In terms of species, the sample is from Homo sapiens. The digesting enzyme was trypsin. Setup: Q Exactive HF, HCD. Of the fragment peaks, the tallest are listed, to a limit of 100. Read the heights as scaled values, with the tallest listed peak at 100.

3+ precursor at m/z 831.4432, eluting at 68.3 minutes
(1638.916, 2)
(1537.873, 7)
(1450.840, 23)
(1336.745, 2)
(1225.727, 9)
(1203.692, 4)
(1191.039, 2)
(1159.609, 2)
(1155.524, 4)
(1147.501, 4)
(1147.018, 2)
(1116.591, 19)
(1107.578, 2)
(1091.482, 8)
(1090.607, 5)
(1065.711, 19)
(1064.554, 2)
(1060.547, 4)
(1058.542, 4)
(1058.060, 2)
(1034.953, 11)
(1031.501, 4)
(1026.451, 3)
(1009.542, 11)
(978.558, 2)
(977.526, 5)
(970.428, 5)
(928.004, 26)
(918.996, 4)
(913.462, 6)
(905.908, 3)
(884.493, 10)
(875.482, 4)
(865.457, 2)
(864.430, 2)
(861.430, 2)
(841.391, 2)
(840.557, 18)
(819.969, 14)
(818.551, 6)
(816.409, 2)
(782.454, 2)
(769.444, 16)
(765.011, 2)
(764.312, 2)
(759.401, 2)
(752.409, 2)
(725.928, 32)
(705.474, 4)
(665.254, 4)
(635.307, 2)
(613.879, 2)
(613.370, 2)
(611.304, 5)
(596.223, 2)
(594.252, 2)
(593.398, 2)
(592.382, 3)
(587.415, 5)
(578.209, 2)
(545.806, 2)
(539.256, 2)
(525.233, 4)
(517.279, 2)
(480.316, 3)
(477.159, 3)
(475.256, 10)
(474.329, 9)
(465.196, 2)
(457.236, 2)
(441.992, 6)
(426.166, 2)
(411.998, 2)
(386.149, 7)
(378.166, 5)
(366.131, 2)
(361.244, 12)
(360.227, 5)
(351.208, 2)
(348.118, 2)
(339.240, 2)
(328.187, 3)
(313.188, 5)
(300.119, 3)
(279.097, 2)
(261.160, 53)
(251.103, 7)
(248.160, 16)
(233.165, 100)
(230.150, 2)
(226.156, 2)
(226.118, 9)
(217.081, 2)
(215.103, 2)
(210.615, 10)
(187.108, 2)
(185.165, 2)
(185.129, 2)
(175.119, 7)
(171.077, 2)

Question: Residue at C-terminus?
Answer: K (lysine).

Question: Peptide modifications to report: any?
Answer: Yes. What should be reported: carbamidomethylation on C12.

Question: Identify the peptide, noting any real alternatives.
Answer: FIVDYSETSPQC[Carbamidomethyl]PKPGVILLTK
ID confidence: near certain, 99%

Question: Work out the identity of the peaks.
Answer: 248.160 [y2] | 361.244 [y3] | 474.329 [y4] | 587.415 [y5] | 840.557 [y8] | 1065.711 [y10] | 1225.727 [y11] | 613.370 [y11++] | 1450.840 [y13] | 725.928 [y13++] | 1537.873 [y14] | 769.444 [y14++] | 1638.916 [y15] | 819.969 [y15++] | 884.493 [y16++] | 928.004 [y17++] | 1009.542 [y18++] | 1116.591 [y20++] | 261.160 [b2] | 360.227 [b3] | 475.256 [b4] | 230.150 [y2-H2O] | 1336.745 [y12-NH3] | 875.482 [y16-H2O++] | 918.996 [y17-H2O++] | 1058.060 [y19-H2O++] | 1058.542 [y19-NH3++] | 1107.578 [y20-H2O++] | 233.165 [a2] | 187.108 [int(VD-CO)] | 215.103 [int(VD)] | 217.081 [int(SE)] | 226.118 [int(PQ)] | 226.156 [int(PK)] | 251.103 [int(YS)] | 279.097 [int(DY)] | 328.187 [int(IVD)] | 348.118 [int(DYS-H2O)] | 366.131 [int(DYS)] | 378.166 [int(VDY)] | 386.149 [int(PQC[Carbamidomethyl])] | 465.196 [int(VDYS)] | 480.316 [int(PGVIL)] | 592.382 [int(PKPGVI)]